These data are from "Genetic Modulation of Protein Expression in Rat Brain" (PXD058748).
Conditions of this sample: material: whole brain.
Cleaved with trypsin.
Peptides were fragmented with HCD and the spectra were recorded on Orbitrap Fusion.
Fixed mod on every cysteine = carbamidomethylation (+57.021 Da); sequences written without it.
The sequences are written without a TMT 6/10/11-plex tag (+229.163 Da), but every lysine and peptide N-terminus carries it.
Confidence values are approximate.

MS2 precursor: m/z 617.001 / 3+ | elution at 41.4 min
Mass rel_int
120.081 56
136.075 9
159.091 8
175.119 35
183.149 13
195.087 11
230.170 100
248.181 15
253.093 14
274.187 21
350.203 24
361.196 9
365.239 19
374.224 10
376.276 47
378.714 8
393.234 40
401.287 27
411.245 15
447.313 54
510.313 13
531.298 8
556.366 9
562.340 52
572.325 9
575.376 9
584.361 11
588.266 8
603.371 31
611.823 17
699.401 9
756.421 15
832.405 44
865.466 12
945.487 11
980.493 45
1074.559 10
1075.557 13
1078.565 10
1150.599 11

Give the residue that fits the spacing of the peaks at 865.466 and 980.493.
The gap amounts to 115.027; the matching residue is aspartate (D) at residue mass 115.027.

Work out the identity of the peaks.
120.08 = imm(F); 136.08 = imm(Y); 195.09 = GH internal; 230.17 = cleaved tag; 253.09 = HD internal; 350.20 = y4(2+); 365.24 = a1; 376.28 = y1; 378.71 = y5(2+); 393.23 = b1; 447.31 = y2; 562.34 = y3; 575.38 = a3; 588.27 = PIFDD internal; 603.37 = b3; 699.40 = y4; 756.42 = y5; 865.47 = b5; 980.49 = b6; 1150.60 = b8

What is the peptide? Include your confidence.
{"YPIFDDLGHDAK": "very high, 99%"}